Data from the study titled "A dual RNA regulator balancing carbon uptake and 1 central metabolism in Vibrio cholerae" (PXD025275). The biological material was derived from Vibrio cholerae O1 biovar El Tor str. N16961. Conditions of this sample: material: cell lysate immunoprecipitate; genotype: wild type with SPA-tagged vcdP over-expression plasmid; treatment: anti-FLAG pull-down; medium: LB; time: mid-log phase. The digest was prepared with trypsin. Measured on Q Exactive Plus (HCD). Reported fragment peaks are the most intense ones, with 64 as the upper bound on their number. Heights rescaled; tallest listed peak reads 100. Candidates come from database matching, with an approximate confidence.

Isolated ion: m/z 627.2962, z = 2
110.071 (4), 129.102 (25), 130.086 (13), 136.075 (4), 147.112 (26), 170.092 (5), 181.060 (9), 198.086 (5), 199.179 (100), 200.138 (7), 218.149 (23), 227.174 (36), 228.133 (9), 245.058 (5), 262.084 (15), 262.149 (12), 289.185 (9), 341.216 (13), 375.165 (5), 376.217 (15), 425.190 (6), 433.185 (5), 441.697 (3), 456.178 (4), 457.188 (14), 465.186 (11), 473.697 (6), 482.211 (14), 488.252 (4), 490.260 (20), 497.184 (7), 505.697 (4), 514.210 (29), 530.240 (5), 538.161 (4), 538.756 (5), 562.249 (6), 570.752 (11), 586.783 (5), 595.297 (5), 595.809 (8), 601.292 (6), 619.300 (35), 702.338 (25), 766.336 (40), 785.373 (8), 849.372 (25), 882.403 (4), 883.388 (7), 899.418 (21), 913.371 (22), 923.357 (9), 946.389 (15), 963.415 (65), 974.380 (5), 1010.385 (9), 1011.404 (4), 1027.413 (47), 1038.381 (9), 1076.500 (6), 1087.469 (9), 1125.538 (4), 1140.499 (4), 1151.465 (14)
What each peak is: y1-H2O (129.102), y1-NH3 (130.086), y1 (147.112), a2 (199.179), y2-H2O (200.138), y2 (218.149), b2 (227.174), int LN (228.133), int NM(ox) (262.084), y3 (289.185), b3 (341.216), int LNM(ox) (375.165), y4 (376.217), y8-CH4SO^2+ (425.190), y8^2+ (457.188), y9-CH4SO^2+ (482.211), b4 (488.252), y5 (490.260), y9-NH3^2+ (505.697), y9^2+ (514.210), int NM(ox)M(ox)E (538.161), y10-CH4SO^2+ (538.756), y10^2+ (570.752), p-CH4SO^2+ (595.297), y6-H2O (601.292), y6 (619.300), y7-CH4SO (702.338), y7 (766.336), y8-CH4SO (849.372), y8 (913.371), y9-CH4SO (963.415), y9-NH3 (1010.385), y9 (1027.413), y10-CH4SO (1076.500), y10 (1140.499)
Putative peptide: LLNM(ox)M(ox)ENSAAK (firm)
Calculated mass: 1252.5792 Da | Intensity explained: 77% | From protein: 16 kDa heat shock protein A (VC_0018, Q9KVX0) | Position in protein: 19-29 | Residues whose order the peaks leave open: none